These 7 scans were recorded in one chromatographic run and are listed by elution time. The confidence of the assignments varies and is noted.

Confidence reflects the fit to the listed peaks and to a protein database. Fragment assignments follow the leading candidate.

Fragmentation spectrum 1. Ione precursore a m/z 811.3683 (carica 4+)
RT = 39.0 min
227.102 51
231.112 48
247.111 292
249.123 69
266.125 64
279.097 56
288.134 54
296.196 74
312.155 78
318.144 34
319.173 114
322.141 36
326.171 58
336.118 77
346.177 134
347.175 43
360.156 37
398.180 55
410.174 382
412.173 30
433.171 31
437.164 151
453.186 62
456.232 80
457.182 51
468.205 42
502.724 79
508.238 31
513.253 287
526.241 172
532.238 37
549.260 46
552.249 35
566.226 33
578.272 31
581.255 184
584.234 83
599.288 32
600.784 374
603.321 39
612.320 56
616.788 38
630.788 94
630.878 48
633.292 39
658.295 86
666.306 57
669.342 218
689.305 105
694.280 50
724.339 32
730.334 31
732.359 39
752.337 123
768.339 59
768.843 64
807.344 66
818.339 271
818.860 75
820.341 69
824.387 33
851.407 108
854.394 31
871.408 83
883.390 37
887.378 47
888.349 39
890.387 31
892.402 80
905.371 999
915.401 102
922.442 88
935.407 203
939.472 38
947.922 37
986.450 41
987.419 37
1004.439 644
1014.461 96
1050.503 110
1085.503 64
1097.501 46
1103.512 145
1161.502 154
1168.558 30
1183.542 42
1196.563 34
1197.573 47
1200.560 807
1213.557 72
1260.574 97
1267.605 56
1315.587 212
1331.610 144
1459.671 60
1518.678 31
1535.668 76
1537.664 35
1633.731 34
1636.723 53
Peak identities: y(3) +GSR (319.173), y(4) +H (456.232), y(5) +G (513.253), y(6) +V (612.320), y(7) +G (669.342), y(8) +C[+45.9877] (818.339), y(9) +S (905.371), y(9)++ (453.186), y(10) +V (1004.439), y(10)++ (502.724), y(11) +V (1103.512), y(12) +P (1200.560), y(12)++ (600.784), y(13) +D (1315.587), y(13)++ (658.295), y(15) +GY (1535.668), y(15)++ (768.339), y(16) +T (1636.723), y(16)++ (818.860), y(17)++ +F (892.402), b(2) +M[+15.9949]V (247.111), b(3) +Y (410.174), b(6) +PYH (807.344), b(7) +Q (935.407), b(7)++ (468.205), b(9) +PE (1161.502), b(9)++ (581.255), b(10) +V (1260.574), b(10)++ (630.788), b(11) +A (1331.610), b(11)++ (666.306), b(12) +Q (1459.671), b(12)++ (730.334), b(14)++ +FT (854.394), y(7)-H2O++ (326.171), y(9)-NH3 (888.349), y(10)-NH3 (987.419), y(11)-H2O (1085.503), y(12)-NH3 (1183.542), y(17)-H2O++ (883.390), y(18)-NH3++ (947.922), b(3)-CH4SO (346.177), b(7)-CH4SO (871.408), b(8)-H2O (1014.461), b(9)-CH4SO (1097.501), b(11)-CH4SO (1267.605), PE internal (227.102), FT-H2O internal (231.112), FT internal (249.123), HQ internal (266.125), YD internal (279.097), PVV internal (296.196), DPV internal (312.155), TGY internal (322.141), GYD internal (336.118), PYH internal (398.180), GYDP internal (433.171), TGYD internal (437.164), PYHQ internal (526.241), PYHQPE internal (752.337), y(15)++ iso1 (768.843)
Candidates, best first:
#1 M[+15.9949]VYPYHQPEVAQFTGYDPVVSC[+45.9877]GVGHGSR, 90%
Precursor neutral mass: 3241.444 Da

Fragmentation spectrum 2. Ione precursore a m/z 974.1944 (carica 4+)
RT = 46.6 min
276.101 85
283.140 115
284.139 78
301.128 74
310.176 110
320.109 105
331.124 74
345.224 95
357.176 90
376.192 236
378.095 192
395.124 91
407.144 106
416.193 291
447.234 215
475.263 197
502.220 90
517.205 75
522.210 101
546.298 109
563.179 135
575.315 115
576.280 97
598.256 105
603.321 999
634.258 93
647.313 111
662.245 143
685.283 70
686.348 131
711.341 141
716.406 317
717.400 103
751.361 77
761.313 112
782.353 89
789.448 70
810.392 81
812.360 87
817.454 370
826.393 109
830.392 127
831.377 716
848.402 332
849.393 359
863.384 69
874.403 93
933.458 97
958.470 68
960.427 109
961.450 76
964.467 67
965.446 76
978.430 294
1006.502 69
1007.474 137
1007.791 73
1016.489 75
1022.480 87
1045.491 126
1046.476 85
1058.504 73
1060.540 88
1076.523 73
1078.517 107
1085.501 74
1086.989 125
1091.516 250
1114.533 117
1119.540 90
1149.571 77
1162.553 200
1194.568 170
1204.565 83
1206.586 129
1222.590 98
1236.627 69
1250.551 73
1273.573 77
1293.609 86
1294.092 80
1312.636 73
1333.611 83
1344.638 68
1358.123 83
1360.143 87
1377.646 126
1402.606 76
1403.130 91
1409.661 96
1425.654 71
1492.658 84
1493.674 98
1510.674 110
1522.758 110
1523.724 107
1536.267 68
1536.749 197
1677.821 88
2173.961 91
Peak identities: y(2) +YK (310.176), y(3) +H (447.234), y(4) +E (576.280), y(5) +A (647.313), y(6) +W[+15.9949] (849.393), y(7) +E (978.430), y(8) +L (1091.516), y(9) +A (1162.553), y(11) +SQ (1377.646), y(12) +D (1492.658), y(17)++ (1086.989), y(21)++ (1358.123), y(24)++ +PAH (1510.674), y(24)+++ (1007.474), b(3) +DDM[+15.9949] (378.095), b(5) +QG (563.179), b(6) +V (662.245), b(7) +V (761.313), b(8) +L (874.403), b(18)++ (1046.476), y(6)-H2O (831.377), y(6)-H2O++ (416.193), y(7)-H2O (960.427), y(10)-NH3 (1273.573), b(21)-NH3++ (1250.551), DSQ internal (331.124), PAHYEI internal (711.341), y(12) iso1 (1493.674)
Candidates, best first:
#1 DDM[+15.9949]QGVVLPAHYEIHPWSYFDSQALEW[+15.9949]AEHYK, 90%
Cleavages seen: 18 of 31
Precursor neutral mass: 3892.748 Da

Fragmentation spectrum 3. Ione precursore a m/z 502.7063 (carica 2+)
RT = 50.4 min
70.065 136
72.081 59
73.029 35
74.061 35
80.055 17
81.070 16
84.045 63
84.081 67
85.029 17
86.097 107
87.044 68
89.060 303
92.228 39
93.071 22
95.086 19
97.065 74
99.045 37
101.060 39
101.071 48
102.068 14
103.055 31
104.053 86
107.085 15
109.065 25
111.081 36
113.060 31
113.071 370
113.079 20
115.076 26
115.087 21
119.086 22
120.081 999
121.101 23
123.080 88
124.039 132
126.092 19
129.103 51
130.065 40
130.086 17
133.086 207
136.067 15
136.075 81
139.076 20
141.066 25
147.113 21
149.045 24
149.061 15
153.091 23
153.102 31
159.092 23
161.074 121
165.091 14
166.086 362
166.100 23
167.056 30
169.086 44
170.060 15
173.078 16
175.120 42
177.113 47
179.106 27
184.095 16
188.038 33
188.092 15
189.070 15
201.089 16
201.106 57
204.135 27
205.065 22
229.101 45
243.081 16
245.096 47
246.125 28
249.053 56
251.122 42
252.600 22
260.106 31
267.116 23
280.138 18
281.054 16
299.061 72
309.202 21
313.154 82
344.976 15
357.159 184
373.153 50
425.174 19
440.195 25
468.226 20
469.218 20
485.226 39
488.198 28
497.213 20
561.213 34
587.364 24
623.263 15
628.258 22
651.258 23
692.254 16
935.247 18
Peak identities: y(1) +F (166.086), y(2) +F (313.154), b(2) +GM[+15.9949] (205.065), b(5) +PMQ (561.213), b(6) +M (692.254), b(2)-CH4SO (141.066), b(5)-CH4SO (497.213), b(6)-CH4SO (628.258), PMQ internal (357.159), PMQM internal (488.198), imm(P) (70.065), imm(Q-NH3) (84.045), imm(Q) (101.071), imm(M) (104.053), imm(F) (120.081)
Candidates, best first:
#1 GM[+15.9949]PMQMFF, 15%
#2 GMPM[+15.9949]QMFF, 10%
Precursor neutral mass: 1003.398 Da

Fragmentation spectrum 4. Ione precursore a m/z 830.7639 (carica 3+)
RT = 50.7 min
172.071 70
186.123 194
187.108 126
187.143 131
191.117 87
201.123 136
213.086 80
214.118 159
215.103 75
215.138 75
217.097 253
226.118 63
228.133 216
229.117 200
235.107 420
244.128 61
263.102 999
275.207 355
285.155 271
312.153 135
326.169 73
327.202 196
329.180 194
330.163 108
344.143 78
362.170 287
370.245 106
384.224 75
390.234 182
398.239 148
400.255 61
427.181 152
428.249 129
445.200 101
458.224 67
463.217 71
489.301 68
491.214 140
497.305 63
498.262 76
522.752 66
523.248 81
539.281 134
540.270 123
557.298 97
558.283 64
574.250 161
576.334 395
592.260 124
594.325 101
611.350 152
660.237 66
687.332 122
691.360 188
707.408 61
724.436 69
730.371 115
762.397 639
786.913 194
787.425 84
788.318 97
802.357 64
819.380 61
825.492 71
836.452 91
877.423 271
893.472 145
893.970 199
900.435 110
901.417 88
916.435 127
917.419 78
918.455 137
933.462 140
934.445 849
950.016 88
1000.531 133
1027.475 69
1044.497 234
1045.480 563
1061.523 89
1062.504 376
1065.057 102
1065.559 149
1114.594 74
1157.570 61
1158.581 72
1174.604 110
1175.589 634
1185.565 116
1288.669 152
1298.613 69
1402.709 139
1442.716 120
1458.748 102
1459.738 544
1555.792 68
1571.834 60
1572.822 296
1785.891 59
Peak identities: y(2) +KK (275.207), y(3) +D (390.234), y(4) +V (489.301), y(5) +S (576.334), y(6) +D (691.360), y(7) +A (762.397), y(8) +N[+0.9840] (877.423), y(9) +G (934.445), y(10) +Q (1062.504), y(11) +I (1175.589), y(12) +I (1288.669), y(13) +N (1402.709), y(14) +G (1459.738), y(14)++ (730.371), y(15) +L (1572.822), y(15)++ (786.913), y(16)++ +V (836.452), y(17)++ +N (893.472), y(18)++ +I (950.016), y(19)++ +T (1000.531), y(20)++ +E (1065.057), y(21)++ +V (1114.594), b(2) +FD (263.102), b(3) +V (362.170), b(4) +E (491.214), b(5) +T (592.260), b(7) +IN (819.380), b(8) +V (918.455), y(3)-NH3++ (187.108), y(9)-H2O (916.435), y(9)-NH3 (917.419), y(10)-H2O (1044.497), y(10)-NH3 (1045.480), y(10)-H2O++ (522.752), y(10)-NH3++ (523.248), y(11)-H2O (1157.570), y(14)-NH3 (1442.716), y(15)-NH3 (1555.792), b(5)-H2O (574.250), b(6)-H2O (687.332), b(7)-NH3 (802.357), b(8)-H2O (900.435), b(11)-NH3 (1185.565), a(2) (235.107), a(4) (463.217), GN internal (172.071), NV-CO internal (186.123), TI-CO internal (187.143), VE-CO internal (201.123), NV internal (214.118), DV internal (215.103), TI internal (215.138), IN internal (228.133), VE internal (229.117), DK internal (244.128), LGN internal (285.155), VET-H2O internal (312.153), INV internal (327.202), TIN internal (329.180), VET internal (330.163), DVE internal (344.143), NVLG internal (384.224), LGNI internal (398.239), TINV internal (428.249), ETIN internal (458.224), y(17)++ iso1 (893.970), y(20)++ iso1 (1065.559), y(11)-H2O iso1 (1158.581)
Candidates, best first:
#1 FDVETINVLGNIIQGN[+0.9840]ADSVDKK, 99%
Cleavages seen: 20 of 22
Precursor neutral mass: 2489.270 Da

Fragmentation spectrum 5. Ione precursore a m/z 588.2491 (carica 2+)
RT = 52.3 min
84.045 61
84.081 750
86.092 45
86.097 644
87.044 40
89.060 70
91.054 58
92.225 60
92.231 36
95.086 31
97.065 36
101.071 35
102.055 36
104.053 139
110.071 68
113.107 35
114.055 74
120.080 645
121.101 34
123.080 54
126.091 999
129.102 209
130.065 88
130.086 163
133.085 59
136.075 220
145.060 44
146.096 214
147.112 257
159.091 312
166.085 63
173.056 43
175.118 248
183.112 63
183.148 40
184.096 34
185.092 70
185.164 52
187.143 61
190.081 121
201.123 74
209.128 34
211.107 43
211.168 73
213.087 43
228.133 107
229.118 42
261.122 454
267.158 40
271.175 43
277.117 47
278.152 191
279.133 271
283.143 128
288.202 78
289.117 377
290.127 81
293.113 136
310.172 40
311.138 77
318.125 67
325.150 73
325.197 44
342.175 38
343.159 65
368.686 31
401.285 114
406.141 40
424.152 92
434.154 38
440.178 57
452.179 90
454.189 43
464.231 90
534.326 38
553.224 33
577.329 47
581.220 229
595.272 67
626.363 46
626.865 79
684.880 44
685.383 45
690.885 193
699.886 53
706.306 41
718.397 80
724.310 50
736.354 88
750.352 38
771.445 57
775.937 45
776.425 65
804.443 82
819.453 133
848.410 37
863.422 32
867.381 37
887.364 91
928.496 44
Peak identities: y(1) +K (147.112), y(2) +M (278.152), y(3) +W (464.231), y(4) +M (595.272), y(5) +E (724.310), y(6) +Y (887.364), b(2) +[+26.0157]-FD (289.117), b(3) +Y (452.179), b(4) +E (581.220), y(1)-H2O (129.102), y(1)-NH3 (130.086), y(5)-H2O (706.306), a(1) (146.096), a(2) (261.122), a(4) (553.224), YEM-H2O internal (406.141), YEM internal (424.152), imm(E-H2O) (84.045), imm(K-NH3) (84.081), imm(E) (102.055), imm(M) (104.053), imm(F) (120.080), imm(Y) (136.075), imm(W) (159.091)
Candidates, best first:
#1 [+26.0157]-FDYEMWMK, 90%
Cleavages seen: 6 of 7
Precursor neutral mass: 1174.484 Da

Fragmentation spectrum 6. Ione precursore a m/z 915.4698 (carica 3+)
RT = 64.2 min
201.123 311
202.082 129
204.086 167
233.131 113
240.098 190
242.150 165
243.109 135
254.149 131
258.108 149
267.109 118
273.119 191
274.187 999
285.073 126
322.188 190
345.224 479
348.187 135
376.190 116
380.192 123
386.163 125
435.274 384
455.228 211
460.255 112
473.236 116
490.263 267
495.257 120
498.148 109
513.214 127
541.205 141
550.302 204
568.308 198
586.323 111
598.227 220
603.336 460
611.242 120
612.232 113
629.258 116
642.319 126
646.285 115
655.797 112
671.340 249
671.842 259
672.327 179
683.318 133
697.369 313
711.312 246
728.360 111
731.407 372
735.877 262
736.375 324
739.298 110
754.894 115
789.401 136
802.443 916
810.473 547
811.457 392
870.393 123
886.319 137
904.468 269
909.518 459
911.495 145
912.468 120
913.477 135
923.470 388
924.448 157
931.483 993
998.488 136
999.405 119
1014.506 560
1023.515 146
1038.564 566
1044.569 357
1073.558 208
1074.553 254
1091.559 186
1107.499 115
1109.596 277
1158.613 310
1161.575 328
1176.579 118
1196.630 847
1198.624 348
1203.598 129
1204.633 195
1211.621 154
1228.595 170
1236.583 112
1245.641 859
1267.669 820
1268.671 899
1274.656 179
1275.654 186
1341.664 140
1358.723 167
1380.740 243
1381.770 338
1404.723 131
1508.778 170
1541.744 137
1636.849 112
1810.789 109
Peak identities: no ion series assigned
Candidates, best first: no reliable match
Precursor neutral mass: 2743.388 Da

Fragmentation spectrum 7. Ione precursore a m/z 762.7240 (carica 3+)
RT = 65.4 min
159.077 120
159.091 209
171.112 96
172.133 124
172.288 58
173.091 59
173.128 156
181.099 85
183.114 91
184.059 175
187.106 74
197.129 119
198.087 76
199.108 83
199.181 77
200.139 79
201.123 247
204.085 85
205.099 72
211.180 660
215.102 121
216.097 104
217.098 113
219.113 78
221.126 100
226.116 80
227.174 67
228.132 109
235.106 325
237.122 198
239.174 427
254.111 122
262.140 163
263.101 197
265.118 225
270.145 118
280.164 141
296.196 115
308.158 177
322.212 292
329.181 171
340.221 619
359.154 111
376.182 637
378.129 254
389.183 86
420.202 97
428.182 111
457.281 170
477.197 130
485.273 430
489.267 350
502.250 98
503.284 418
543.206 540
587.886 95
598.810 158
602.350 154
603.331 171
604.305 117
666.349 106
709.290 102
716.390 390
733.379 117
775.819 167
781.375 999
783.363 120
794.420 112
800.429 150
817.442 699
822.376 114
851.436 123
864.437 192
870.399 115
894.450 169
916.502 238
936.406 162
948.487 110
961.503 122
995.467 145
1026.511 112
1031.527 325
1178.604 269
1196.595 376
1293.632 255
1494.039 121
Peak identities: y(2) +DK (262.140), y(3) +N (376.182), y(4) +L (489.267), y(5) +L (602.350), y(6) +N (716.390), y(7) +T (817.442), y(8) +V (916.502), y(9) +D (1031.527), y(10) +F (1178.604), y(11) +D (1293.632), b(2) +[+26.0157]-LV (239.174), b(3) +T (340.221), b(4) +Y (503.284), b(5) +Y (666.349), b(6) +D (781.375), b(7) +I (894.450), y(3)-NH3 (359.154), b(3)-H2O (322.212), b(4)-H2O (485.273), a(2) (211.180), VT-CO internal (173.128), VT-H2O internal (183.114), VD-CO internal (187.106), TN-H2O internal (198.087), LL-CO internal (199.181), NL-CO internal (200.139), VT internal (201.123), VD internal (215.102), TN internal (216.097), LL internal (227.174), NL internal (228.132), DF-CO internal (235.106), TY-CO internal (237.122), DF internal (263.101), TY internal (265.118), TNL internal (329.181), DFD internal (378.129), TYY internal (428.182), VDFD internal (477.197), TYYD internal (543.206)
Candidates, best first:
#1 [+26.0157]-LVTYYDIVDFDVTNLLNDK, 90%
Cleavages seen: 16 of 18
Precursor neutral mass: 2285.150 Da

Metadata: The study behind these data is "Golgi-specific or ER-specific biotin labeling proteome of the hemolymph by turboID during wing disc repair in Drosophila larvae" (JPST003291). Organism(s): Drosophila melanogaster. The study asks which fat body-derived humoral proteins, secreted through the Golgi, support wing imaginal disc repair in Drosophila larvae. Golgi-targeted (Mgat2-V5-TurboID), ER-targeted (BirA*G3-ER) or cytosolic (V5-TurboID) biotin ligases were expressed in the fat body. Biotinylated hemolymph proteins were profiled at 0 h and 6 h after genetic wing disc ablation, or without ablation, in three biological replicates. Conditions of this sample: material: larval hemolymph; genotype: fat body Mgat2-V5-TurboID (Golgi-targeted); treatment: wing disc ablation. Proteolytic enzyme: trypsin. The mass spectrometer used was Q Exactive, with HCD as the fragmentation method.